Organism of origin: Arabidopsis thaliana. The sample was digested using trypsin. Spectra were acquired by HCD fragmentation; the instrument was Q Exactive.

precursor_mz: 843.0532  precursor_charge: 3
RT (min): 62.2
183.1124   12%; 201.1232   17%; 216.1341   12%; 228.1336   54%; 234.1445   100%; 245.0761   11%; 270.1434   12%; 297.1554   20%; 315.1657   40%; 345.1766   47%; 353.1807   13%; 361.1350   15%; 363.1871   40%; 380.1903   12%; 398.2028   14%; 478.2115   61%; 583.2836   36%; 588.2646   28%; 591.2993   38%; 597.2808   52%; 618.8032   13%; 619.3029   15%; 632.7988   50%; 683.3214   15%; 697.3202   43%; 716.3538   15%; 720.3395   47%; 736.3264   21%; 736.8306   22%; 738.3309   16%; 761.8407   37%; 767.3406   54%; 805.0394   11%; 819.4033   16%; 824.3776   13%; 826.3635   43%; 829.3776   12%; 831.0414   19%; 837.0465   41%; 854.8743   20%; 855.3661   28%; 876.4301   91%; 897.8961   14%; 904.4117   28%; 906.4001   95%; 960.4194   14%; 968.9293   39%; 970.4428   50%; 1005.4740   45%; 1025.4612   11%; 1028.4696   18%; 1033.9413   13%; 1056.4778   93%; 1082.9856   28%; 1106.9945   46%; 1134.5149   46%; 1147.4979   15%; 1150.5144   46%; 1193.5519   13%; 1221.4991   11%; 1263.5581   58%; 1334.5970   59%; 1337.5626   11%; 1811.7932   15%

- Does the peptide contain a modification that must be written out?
  No, none to report.

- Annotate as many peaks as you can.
  234.1445 [y2]; 363.1871 [y3]; 478.2115 [y4]; 591.2993 [y5]; 720.3395 [y6]; 819.4033 [y7]; 876.4301 [y8]; 1005.4740 [y9]; 1134.5149 [y10]; 1263.5581 [y11]; 1334.5970 [y12]; 736.3264 [y13 2+]; 1811.7932 [y17]; 906.4001 [y17 2+]; 970.4428 [y18 2+]; 1106.9945 [y21 2+]; 1150.5144 [y22 2+]; 767.3406 [y22 3+]; 805.0394 [y23 3+]; 228.1336 [b3]; 315.1657 [b4]; 588.2646 [b7]; 716.3538 [b8]; 1193.5519 [b13]; 597.2808 [b13 2+]; 632.7988 [b14 2+]; 697.3202 [b15 2+]; 761.8407 [b16 2+]; 826.3635 [b17 2+]; 854.8743 [b18 2+]; 904.4117 [b19 2+]; 968.9293 [b20 2+]; 1025.4612 [b21 2+]; 1082.9856 [b22 2+]; 1147.4979 [b23 2+]; 216.1341 [y2-H2O]; 345.1766 [y3-H2O]; 297.1554 [b4-H2O]; 398.2028 [b5-H2O]; 960.4194 [b20-NH3 2+]; 837.0465 [prec-H2O 3+]; 183.1124 [internal LS-H2O]; 201.1232 [internal LS]; 245.0761 [internal DE]; 361.1350 [internal STGD]; 736.8306 [y13 2+ 13C]

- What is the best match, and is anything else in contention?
  GGLSTGDKPGGEHAEEEGVEIDESK
Conf.: 0.99